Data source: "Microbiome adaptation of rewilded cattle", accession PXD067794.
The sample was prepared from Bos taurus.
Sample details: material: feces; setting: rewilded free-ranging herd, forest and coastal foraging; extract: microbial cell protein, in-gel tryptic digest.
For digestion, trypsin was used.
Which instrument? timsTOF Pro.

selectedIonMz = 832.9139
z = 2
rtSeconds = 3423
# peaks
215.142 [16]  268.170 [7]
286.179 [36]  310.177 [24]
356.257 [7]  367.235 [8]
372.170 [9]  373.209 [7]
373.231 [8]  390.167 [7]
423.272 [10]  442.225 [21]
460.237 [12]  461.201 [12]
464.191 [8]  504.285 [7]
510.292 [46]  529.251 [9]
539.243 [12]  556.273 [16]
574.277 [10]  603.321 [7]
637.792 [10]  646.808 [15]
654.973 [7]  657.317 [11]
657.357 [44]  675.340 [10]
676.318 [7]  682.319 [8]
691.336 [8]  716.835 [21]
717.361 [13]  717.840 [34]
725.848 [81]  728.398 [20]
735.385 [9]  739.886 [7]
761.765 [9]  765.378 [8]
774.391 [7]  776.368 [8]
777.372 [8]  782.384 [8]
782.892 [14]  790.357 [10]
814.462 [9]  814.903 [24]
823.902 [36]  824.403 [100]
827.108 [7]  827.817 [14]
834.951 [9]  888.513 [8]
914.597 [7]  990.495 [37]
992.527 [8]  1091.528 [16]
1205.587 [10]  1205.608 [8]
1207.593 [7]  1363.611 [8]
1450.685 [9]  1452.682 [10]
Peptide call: TLASSNTDFAFSLYK - 0.99
Elemental formula: C76H113N17O25
Precursor mass error: +2.3 ppm
Backbone bonds with an ion: 12 of 14
Observed mass: 1663.813 Da
Stretches of unproven order: S12-L13, Y14-K15
Peaks accounted for: 215.142 (b2+); 268.170 (b3-H2O+); 286.179 (b3+); 310.177 (y2+); 373.209 (b4+); 442.225 (b5-H2O+); 460.237 (b5+); 510.292 (y4+); 556.273 (b6-H2O+); 574.277 (b6+); 646.808 (y11++); 657.317 (b7-H2O+); 657.357 (y5+); 675.340 (b7+); 716.835 (y13-H2O++); 725.848 (y13++); 728.398 (y6+); 782.384 (y14++); 782.892 (y14++ M+1); 790.357 (b8+); 823.902 (parent-H2O++); 824.403 (parent-NH3++); 990.495 (y8+); 1091.528 (y9+); 1205.587 (y10+); 1450.685 (y13+)